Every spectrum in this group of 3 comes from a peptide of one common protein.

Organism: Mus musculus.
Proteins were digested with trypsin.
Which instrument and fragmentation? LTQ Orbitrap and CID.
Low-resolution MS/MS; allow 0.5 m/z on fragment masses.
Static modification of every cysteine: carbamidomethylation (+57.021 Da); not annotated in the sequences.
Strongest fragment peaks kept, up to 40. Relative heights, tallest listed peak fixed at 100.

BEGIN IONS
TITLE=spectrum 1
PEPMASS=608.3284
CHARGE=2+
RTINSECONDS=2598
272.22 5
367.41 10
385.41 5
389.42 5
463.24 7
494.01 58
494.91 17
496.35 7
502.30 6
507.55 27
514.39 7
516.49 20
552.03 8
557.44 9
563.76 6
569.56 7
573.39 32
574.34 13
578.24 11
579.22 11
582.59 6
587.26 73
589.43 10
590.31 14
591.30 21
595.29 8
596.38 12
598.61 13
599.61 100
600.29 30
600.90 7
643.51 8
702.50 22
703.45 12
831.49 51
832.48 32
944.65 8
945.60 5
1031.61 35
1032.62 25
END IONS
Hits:
#1 LASIEEPSEIK - 99%
Assignments: 272.22 -> b3 | 367.41 -> b4-H2O | 385.41 -> b4 | 389.42 -> y3 | 496.35 -> b5-H2O | 507.55 -> y9-H2O 2+ | 514.39 -> b5 | 516.49 -> y9 2+ | 552.03 -> y10 2+ | 573.39 -> y5 | 574.34 -> y5 isotope | 599.61 -> prec-H2O 2+ | 643.51 -> b6 | 702.50 -> y6 | 703.45 -> y6 isotope | 831.49 -> y7 | 832.48 -> y7 isotope | 944.65 -> y8 | 945.60 -> y8 isotope | 1031.61 -> y9 | 1032.62 -> y9 isotope

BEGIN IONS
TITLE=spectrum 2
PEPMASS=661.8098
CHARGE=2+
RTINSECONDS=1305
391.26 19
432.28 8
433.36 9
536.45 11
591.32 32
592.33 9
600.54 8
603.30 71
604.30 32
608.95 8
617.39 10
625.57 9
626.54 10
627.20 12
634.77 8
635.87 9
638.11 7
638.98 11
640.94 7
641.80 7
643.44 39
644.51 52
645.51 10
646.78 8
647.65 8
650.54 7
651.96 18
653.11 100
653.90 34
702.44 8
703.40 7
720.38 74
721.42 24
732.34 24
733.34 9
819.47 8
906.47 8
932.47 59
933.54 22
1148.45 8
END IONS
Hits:
#1 FSRPDESSQNR - 99%
Assignments: 391.26 -> b3 | 591.32 -> y5 | 592.33 -> y5 isotope | 603.30 -> b5 | 604.30 -> b5 isotope | 653.11 -> prec-H2O 2+ | 702.44 -> y6-H2O | 720.38 -> y6 | 721.42 -> y6 isotope | 732.34 -> b6 | 733.34 -> b6 isotope | 819.47 -> b7 | 906.47 -> b8 | 932.47 -> y8 | 933.54 -> y8 isotope | 1148.45 -> b10

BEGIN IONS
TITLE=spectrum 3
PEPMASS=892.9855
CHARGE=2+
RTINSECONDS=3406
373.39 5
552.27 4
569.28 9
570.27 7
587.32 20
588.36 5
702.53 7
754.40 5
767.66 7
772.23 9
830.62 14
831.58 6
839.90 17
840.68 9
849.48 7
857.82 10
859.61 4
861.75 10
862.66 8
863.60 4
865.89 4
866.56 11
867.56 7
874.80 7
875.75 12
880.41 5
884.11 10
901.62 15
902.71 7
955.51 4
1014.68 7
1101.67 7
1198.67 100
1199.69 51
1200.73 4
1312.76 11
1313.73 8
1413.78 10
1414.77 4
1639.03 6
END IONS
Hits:
#1 IEETNPSLAQDTIIIK - 99%
Assignments: 373.39 -> y3 | 569.28 -> b5-H2O | 587.32 -> b5 or y5 | 702.53 -> y6 | 754.40 -> b7-NH3 | 772.23 -> y14 2+ | 830.62 -> y7 | 831.58 -> y7 isotope | 866.56 -> b8-H2O | 884.11 -> prec-H2O 2+ | 901.62 -> y8 | 902.71 -> y8 isotope | 955.51 -> b9 | 1014.68 -> y9 | 1101.67 -> y10 | 1198.67 -> y11 | 1199.69 -> y11 isotope | 1312.76 -> y12 | 1313.73 -> y12 isotope | 1413.78 -> y13 | 1414.77 -> y13 isotope | 1639.03 -> b15

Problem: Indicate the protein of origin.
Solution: Sacsin (Sacs, Q9JLC8).